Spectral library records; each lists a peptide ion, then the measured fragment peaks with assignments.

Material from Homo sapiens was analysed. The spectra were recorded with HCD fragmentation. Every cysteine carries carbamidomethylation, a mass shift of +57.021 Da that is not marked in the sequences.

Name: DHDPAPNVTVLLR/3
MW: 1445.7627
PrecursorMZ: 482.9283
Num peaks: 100
101.0711 7
102.0552 17
110.0715 20 imm. H
116.0710 5
120.0810 54
129.0658 4
129.1025 6
130.0655 4
133.0609 10
135.1223 10
136.0758 19
136.1066 6
141.1020 8 internal PA-CO
142.1109 7
143.1181 5
147.0442 2
147.1131 4
153.1331 12
155.0817 6
156.0768 4
157.1337 4
159.0920 2
169.0975 4 internal PA
173.1285 23 internal VT-CO
175.1192 26 y1
181.1404 7
183.1130 4 internal VT-H2O
183.1493 2
185.1653 4 internal VL-CO
187.1083 2
187.1441 2
197.1283 4
199.1804 11 internal LL-CO
201.0867 6
201.1235 27 internal VT
212.1029 32 internal PN
213.0872 2 internal DP
213.1597 4 internal VL
215.1395 4
223.1555 15
225.0984 2 a2
227.1752 5 internal LL
240.0977 6
251.1503 32
253.0933 32 b2
266.1501 17 internal PAP
266.2167 7
271.1758 10 y2-NH3
272.1258 7
284.1245 5 internal DPA
288.2040 10 y2
302.1492 4
311.1378 3
311.1715 5 internal PNV
312.1203 2
317.1342 8 b6^2+
337.2540 9
350.1100 9 b3-H2O
367.1968 10
368.1201 41 b3
377.1824 6
378.1412 6
380.1937 9 internal PAPN
384.2611 5 y3-NH3
401.1772 4
401.2872 45 y3
405.2254 8
423.6903 4 b8^2+
439.2086 2
456.2857 5 y8^2+
465.1707 15 b4
466.2963 6
486.2592 5
500.3559 62 y4
508.2144 6 a5
518.2001 6 b5-H2O
524.3017 5
536.2104 81 b5
537.3315 10
552.2949 24
557.3761 4
601.4032 100 y5
629.2962 2
648.3636 6
651.3592 8
665.3940 8
700.4684 20 y6
706.3768 4
719.3058 4 a7
736.4296 2
737.4308 9
747.3058 39 b7
776.4161 6
794.4402 11
814.5186 14 y7
825.4828 5
846.3727 6 b8
911.5668 4 y8
929.4155 4 b9-H2O
930.4031 2 b9-NH3
Estimated probability: 99%